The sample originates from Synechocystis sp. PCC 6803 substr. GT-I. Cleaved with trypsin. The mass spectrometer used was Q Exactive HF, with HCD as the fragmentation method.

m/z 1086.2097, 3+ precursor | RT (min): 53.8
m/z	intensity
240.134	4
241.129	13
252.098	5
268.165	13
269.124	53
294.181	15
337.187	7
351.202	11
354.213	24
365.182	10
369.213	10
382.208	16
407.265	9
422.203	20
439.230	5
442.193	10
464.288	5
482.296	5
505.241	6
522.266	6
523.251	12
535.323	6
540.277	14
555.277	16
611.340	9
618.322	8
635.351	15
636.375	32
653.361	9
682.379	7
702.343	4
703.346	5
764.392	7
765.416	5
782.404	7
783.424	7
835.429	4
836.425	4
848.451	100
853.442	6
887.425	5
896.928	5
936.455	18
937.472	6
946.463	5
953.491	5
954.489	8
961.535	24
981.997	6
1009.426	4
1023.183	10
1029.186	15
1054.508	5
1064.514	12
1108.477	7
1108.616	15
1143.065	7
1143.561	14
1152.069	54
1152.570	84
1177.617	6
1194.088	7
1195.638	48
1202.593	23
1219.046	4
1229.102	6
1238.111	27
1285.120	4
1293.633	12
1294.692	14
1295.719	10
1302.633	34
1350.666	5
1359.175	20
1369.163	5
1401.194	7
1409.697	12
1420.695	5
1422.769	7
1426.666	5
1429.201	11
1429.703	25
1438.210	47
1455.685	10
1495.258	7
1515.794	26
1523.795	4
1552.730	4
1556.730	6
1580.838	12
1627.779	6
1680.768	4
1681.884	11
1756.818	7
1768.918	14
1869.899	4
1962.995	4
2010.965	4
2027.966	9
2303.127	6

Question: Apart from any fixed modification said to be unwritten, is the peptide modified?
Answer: None to report.

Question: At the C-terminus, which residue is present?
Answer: K, that is, lysine.

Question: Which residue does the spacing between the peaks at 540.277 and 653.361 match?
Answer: For a gap of 113.084, the match is leucine or isoleucine (L/I), with residue mass 113.084.

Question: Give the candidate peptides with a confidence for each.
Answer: GNPIGTLEATPNEGHSTGTQVSFLPDTQIFK
Estimated confidence: 98%
Runners-up: n/a

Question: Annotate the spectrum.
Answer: y_7 = 848.451, y_21 2+ 13C = 1152.570, y_21 2+ = 1152.069, b_3 = 269.124, y_10 = 1195.638, y_27 2+ = 1438.210, y_24 2+ = 1302.633, y_5 = 636.375, y_23 2+ = 1238.111, y_27-NH3 2+ = 1429.703, a_4 = 354.213, y_8 = 961.535, y_22 2+ = 1202.593, b_5-NH3 = 422.203, y_25 2+ = 1359.175, b_4 = 382.208, internal PDTQI = 555.277, y_29 3+ = 1029.186, y_2 = 294.181, b_7-H2O = 635.351, b_6 = 540.277, y_16 = 1768.918, y_21-NH3 2+ = 1143.561, y_4 2+ = 268.165, a_3 = 241.129, b_6-NH3 = 523.251, y_24-H2O 2+ = 1293.633, y_14 = 1580.838, y_26 2+ = 1409.697, y_27-H2O 2+ = 1429.201, y_15 = 1681.884, internal TPNE = 442.193, internal PIGT = 369.213, b_4-NH3 = 365.182, internal PIGTLE = 611.340, y_3 = 407.265, b_7 = 653.361, b_10 = 954.489, y_26-NH3 2+ = 1401.194, b_8 = 782.404, y_12 = 1422.769, y_22-NH3 2+ = 1194.088, b_8-H2O = 764.392, y_21-H2O 2+ = 1143.065, b_9 = 853.442, y_10-H2O = 1177.617, y_18 2+ = 981.997, b_6-H2O = 522.266, y_4 = 535.323, y_23-H2O 2+ = 1229.102, y_21 = 2303.127, b_10-NH3 = 937.472, internal PIGTL = 482.296, b_3-NH3 = 252.098, y_17 2+ = 953.491, b_5 = 439.230, y_25-NH3 2+ = 1350.666, internal PDTQIF = 702.343, b_9-H2O 13C = 836.425, y_18 = 1962.995, b_9-H2O = 835.429